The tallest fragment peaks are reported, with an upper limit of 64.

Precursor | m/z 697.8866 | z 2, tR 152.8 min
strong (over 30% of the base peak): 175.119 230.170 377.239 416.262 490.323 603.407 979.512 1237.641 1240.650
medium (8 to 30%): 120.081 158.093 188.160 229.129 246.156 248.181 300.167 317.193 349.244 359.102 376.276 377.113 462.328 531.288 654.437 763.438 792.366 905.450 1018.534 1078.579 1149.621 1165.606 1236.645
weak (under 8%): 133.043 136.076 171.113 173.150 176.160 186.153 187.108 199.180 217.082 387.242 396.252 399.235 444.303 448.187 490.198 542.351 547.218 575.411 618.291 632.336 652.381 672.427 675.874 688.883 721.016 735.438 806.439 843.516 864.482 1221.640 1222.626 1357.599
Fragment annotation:
175.119	y1 +R
246.156	y2 +A
317.193	y3 +A
416.262	y4 +V
531.288	y5 +D
632.336	y6 +T
792.366	y7 +C(cam)
905.450	y8 +I
1018.534	y9 +L
377.239	b1 +(tmt)-F
490.323	b2 +L
603.407	b3 +I
763.438	b4 +C(cam)
864.482	b5 +T
979.512	b6 +D
1078.579	b7 +V
1149.621	b8 +A
158.093	y1-NH3
229.129	y2-NH3
300.167	y3-NH3
399.235	y4-NH3
349.244	a1
462.328	a2
575.411	a3
735.438	a4
688.883	precursor-H2O++
171.113	int VA
217.082	int TD
359.102	int C(cam)TD-H2O
377.113	int C(cam)TD
490.198	int IC(cam)TD
120.081	imm(F)
133.043	imm(C(cam))
230.170	intact tag
Sequence: (tmt)-FLIC(cam)TDVAAR
Conf.: confident
Modified residues: a TMT 6/10/11-plex tag on the N-terminus and carbamidomethylation on C4 | Molecular formula: C59[13C]4H104N15[15N]O17S | Calculated monoisotopic mass: 1393.7591 Da | Precursor mass error: -0.3 ppm | Bonds covered: 9 of 9 | Protein: ATP-dependent RNA helicase DDX1 (DDX1, Q92499) | Protein positions: 568-577 | Protein's organism: Homo sapiens | Precursor neutral mass: 1393.759 Da

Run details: Sample from Homo sapiens. Sample details: material: lung tissue; clinical group: never-smoker lung adenocarcinoma without EGFR or ALK alteration; extract: tryptic peptides, high-pH reversed-phase fraction, global proteome; fraction: 21. Digestion: trypsin. Fragment spectra were generated by HCD and measured on Q Exactive.